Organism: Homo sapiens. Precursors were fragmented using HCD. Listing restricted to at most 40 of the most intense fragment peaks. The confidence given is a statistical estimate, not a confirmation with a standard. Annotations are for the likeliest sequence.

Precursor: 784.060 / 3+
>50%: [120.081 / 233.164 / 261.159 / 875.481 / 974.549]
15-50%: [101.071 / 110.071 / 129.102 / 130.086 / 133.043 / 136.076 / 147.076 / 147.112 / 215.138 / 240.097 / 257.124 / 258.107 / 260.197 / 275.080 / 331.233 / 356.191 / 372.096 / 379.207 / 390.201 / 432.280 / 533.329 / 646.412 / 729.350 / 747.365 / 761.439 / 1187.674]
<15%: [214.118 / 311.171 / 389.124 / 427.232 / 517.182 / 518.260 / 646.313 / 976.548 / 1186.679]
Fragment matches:
y1: 147.112
y2: 260.197
y3: 331.233
y4: 432.280
y5: 533.329
y6: 646.412
y7: 761.439
y8: 875.481
y9: 974.549
b2: 261.159
b3: 390.201
b4: 518.260
b5: 646.313
b6: 747.365
y1-H2O: 129.102
y1-NH3: 130.086
b6-H2O: 729.350
a2: 233.164
internal VN: 214.118
internal TL: 215.138
internal EQ-H2O: 240.097
internal QQ: 257.124
internal EQ: 258.107
internal C[Carbamidomethyl]N: 275.080
internal C[Carbamidomethyl]NN: 389.124
internal C[Carbamidomethyl]NNQ: 517.182
imm Q: 101.071
imm F: 120.081
imm C(cam): 133.043
What it could be:
1. FLEQQTLC[Carbamidomethyl]NNQVNDLTTALK (0.99)
Elemental formula: C100H164N28O35S
Intensity explained: 82%
Bonds covered: 14 of 19
Protein match: Small kinetochore-associated protein (KNSTRN, Q9Y448)
Protein's organism: Homo sapiens
Measured neutral mass: 2349.158 Da